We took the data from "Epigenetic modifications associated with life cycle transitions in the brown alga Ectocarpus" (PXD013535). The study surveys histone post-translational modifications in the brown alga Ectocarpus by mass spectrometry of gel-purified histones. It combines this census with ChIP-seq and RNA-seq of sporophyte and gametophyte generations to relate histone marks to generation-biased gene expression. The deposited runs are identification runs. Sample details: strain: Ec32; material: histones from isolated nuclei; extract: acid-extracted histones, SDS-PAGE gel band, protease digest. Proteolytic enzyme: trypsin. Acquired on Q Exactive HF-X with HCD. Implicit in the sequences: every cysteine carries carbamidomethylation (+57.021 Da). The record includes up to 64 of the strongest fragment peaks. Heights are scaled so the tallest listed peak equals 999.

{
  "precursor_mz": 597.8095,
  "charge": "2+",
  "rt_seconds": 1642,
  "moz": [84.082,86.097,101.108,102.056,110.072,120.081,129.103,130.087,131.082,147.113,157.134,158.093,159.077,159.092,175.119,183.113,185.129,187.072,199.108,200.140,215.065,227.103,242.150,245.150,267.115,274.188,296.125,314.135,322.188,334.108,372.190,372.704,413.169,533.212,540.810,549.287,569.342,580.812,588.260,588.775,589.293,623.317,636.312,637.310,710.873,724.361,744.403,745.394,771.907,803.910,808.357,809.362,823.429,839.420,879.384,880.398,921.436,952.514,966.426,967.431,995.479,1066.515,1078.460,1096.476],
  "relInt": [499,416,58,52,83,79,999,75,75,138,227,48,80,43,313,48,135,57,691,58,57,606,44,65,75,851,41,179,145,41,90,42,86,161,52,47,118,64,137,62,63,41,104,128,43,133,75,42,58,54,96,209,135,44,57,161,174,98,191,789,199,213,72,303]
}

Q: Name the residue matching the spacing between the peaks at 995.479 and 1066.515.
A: The separation is 71.036, consistent with alanine (A) at residue mass 71.037.

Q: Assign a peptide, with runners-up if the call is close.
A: KAGDVTYADVR
Confidence in the match: 0.99

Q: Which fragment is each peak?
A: 84.082 is imm K-NH3 | 101.108 is a1 | 158.093 is y1-NH3 | 175.119 is y1 | 183.113 is b2-NH3 | 200.140 is b2 | 274.188 is y2 | 372.190 is b4 | 589.293 is parent-NH3 2+ | 623.317 is y5 | 724.361 is y6 | 823.429 is y7 | 921.436 is b9 | 995.479 is y9 | 1066.515 is y10